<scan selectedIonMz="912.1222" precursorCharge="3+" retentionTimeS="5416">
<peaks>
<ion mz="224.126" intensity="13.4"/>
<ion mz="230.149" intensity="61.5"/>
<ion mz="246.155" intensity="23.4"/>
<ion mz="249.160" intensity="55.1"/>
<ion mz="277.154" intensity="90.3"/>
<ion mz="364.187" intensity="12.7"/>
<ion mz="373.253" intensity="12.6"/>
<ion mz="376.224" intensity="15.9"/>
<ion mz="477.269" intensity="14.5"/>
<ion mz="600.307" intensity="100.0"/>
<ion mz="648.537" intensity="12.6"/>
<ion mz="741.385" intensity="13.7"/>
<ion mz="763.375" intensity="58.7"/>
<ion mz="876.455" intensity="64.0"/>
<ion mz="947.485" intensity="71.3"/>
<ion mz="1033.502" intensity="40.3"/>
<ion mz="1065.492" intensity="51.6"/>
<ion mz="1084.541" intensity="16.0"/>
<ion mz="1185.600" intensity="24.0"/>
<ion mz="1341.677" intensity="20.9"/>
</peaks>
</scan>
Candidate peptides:
  IYVTKPM[+15.9949]VNESDGVTHALYPQEAR 99%
Modified residues: oxidation on M7 | Molecular formula: C120H188N32O39S | Calculated monoisotopic mass: 2733.3432 Da | Mass error: +0.6 ppm | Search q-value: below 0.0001 | From protein: DNA-directed RNA polymerase II subunit RPB2 (RPB2, P08518) | Taxon: Saccharomyces cerevisiae | Measured neutral mass: 2733.345 Da
Peak assignments: 230.149 (internal TK), 246.155 (y2), 249.160 (a2), 277.154 (b2), 364.187 (internal YVT), 376.224 (b3), 477.269 (b4), 600.307 (y5), 763.375 (y6), 876.455 (y7), 947.485 (y8), 1033.502 (y19-CH4SO(2+)), 1065.492 (y19(2+)), 1084.541 (y9), 1185.600 (y10), 1341.677 (y12)

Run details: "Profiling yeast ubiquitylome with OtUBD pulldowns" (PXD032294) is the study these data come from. Organism: Saccharomyces cerevisiae. Sample conditions: material: whole cell lysate, affinity pulldown eluate; medium: YPD; time: mid-exponential phase. Digest: trypsin. Mass spectrometer used: Q Exactive.